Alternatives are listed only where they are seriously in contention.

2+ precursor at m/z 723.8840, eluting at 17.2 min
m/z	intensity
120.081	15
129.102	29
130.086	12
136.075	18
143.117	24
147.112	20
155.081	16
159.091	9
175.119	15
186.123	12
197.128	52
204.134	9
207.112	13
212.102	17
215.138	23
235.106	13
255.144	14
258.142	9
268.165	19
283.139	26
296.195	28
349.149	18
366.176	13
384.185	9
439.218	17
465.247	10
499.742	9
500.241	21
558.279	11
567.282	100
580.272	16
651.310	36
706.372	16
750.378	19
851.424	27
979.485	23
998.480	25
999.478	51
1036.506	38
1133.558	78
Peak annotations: y1 147.112 | y5 580.272 | y6 651.310 | y7 750.378 | y8 851.424 | y10 979.485 | y11 1036.506 | y12 1133.558 | y12++ 567.282 | b2 215.138 | y1-H2O 129.102 | y1-NH3 130.086 | y12-H2O++ 558.279 | b2-H2O 197.128 | b3-H2O 296.195 | int. PG 155.081 | int. PGG 212.102 | int. PGGA 283.139 | int. PGGAT 384.185
Candidate: LTVPGGATVAC[Propionamide]STAK
P(correct): 0.70
Not ruled out: something else (confidence 0.30)
Neutral mass: 1445.753 Da

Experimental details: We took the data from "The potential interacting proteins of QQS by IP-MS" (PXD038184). This sample is of Arabidopsis thaliana origin. Sample conditions: material: anthers; time: flower stage 12-15; extract: immunoprecipitate. The digesting enzyme was trypsin. Mass spectrometer: LTQ. Fragmentation method: HCD.